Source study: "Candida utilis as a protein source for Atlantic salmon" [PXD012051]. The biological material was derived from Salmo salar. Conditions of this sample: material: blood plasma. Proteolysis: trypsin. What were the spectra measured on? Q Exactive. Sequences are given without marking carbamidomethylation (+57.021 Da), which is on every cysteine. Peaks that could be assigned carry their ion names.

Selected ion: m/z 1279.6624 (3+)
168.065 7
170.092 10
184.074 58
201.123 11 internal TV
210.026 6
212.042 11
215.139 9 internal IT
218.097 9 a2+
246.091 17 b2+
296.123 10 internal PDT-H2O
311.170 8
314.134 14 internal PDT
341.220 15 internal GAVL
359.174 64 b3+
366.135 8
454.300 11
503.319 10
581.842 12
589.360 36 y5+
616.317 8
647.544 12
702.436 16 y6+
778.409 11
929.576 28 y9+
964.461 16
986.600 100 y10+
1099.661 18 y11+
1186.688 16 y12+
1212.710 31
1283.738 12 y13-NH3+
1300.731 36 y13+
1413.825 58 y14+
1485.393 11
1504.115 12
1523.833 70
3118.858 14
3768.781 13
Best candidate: NMLPDTVSSTYITIEGDSLADTVINSIGGAVLSELIK
ID confidence: 90%
Modifications: none | Calculated monoisotopic mass: 3835.9653 Da | Bond coverage: 10 of 36 | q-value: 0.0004 | Neutral mass: 3835.965 Da